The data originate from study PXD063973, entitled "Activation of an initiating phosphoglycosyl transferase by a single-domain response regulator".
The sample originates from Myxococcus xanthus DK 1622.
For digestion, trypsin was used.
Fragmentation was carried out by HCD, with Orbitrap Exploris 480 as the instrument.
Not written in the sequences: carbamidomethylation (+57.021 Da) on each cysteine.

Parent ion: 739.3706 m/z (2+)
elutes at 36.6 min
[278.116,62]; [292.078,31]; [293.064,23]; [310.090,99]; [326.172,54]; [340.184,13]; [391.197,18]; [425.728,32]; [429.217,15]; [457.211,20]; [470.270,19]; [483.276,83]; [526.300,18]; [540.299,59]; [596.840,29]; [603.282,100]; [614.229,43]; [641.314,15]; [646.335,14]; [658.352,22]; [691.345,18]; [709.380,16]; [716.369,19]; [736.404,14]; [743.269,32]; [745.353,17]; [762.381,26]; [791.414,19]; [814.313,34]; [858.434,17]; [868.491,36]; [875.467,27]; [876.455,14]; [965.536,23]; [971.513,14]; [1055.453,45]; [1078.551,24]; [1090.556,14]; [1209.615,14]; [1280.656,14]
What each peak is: y5 = 603.282, y6 = 716.369, b2 = 278.116, b3 = 391.197, b6 = 691.345, b7 = 762.381, b8 = 875.467, b7-NH3 = 745.353, b8-NH3 = 858.434, internal-LPD = 326.172, internal-PDLM = 457.211
Proposed sequence: YNISNVALPDLMQ
How sure: 0.85
Matched intensity: 31%; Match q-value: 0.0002; Source protein: Oxidase, FAD binding (MXAN_1676, Q1DBP5); Taxon: Myxococcus xanthus; Observed mass: 1476.727 Da; Termini: one end was not made by the enzyme; Residues whose order the peaks leave open: Y1-N2, S4-V6, P9-Q13